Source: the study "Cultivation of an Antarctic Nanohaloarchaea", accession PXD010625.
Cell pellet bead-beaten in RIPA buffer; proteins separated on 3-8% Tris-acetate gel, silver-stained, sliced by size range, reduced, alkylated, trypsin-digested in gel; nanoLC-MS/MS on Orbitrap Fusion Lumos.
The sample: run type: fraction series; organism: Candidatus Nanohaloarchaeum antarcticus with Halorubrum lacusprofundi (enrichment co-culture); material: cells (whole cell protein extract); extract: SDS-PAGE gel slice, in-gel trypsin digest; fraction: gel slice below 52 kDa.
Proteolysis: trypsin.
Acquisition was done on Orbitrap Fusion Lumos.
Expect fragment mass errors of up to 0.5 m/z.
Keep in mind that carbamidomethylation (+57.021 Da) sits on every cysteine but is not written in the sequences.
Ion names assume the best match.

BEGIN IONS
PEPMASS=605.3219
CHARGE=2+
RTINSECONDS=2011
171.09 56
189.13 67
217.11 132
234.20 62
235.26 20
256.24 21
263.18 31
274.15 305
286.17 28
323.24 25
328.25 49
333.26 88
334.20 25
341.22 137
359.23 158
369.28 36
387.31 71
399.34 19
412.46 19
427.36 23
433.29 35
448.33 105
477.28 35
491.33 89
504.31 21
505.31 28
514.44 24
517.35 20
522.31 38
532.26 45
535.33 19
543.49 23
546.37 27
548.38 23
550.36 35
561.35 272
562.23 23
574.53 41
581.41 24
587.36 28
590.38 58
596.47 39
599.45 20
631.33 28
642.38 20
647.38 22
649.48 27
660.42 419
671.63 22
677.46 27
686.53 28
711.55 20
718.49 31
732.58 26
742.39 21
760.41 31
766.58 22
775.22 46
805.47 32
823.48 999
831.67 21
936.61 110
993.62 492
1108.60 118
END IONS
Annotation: y2 +SK at 234.20; y3 +V at 333.26; y4 +D at 448.33; y5 +L at 561.35; y6 +V at 660.42; y7 +Y at 823.48; y8 +L at 936.61; y9 +G at 993.62; y10 +D at 1108.60; b2 +TD at 217.11; b3 +G at 274.15; b4 +L at 387.31; b5 +Y at 550.36; b6 +V at 649.48; y6-H2O at 642.38; y7-H2O at 805.47; b3-H2O at 256.24; b4-H2O at 369.28; b5-H2O at 532.26; b6-H2O at 631.33; a2 at 189.13; a4 at 359.23; a5 at 522.31; p-H2O^2 at 596.47; y5+i at 562.23
Leading candidate: TDGLYVLDVSK - 99%
Modified residues: none
Molecular formula: C54H88N12O19
Precursor mass error: +0.3 ppm
Matched intensity: 75%
Order taken from the database: S10-K11